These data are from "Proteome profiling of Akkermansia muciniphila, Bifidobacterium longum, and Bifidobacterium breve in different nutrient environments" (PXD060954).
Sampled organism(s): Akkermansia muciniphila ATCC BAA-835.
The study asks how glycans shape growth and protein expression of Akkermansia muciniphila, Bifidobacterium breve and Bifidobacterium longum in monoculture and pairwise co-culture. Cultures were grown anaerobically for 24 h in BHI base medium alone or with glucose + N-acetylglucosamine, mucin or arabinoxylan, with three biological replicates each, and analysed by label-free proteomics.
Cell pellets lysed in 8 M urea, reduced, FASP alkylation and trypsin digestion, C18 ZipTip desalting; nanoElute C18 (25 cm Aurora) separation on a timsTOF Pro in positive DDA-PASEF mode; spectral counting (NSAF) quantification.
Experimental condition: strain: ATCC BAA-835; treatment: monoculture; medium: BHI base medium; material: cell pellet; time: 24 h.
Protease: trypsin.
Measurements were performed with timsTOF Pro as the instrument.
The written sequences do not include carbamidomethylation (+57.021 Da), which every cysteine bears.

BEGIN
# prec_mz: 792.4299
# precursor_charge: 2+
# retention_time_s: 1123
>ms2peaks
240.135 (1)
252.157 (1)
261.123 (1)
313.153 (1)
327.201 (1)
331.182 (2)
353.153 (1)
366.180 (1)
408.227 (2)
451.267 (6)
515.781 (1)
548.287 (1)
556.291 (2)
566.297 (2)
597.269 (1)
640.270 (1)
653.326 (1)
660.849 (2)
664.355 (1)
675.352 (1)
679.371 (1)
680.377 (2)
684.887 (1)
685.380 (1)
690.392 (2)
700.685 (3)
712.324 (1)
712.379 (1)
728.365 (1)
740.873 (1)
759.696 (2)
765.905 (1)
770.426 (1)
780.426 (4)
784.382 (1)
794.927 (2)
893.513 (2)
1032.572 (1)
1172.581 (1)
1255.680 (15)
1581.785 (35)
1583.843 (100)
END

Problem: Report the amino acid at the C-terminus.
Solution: Arginine, R.

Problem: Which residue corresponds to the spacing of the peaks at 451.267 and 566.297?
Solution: The spacing comes out at 115.030. That corresponds to aspartate (D), residue mass 115.027.

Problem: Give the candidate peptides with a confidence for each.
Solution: SAGLPQHLTLDYLR
Confidence: 99%

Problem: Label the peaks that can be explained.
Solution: 408.23 b5-H2O+ | 451.27 y3+ | 515.78 y8++ | 548.29 y4-H2O+ | 566.30 y4+ | 679.37 y5+ | 684.89 y11++ | 780.43 y6+ | 893.51 y7+ | 1255.68 y10+

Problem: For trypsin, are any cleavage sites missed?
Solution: Zero.

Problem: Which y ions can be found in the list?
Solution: y3, y4, y5, y6, y7, y8, y10 and y11.

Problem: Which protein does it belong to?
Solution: Type-4 uracil-DNA glycosylase (Amuc_0551, B2UP19), residues 2 to 15.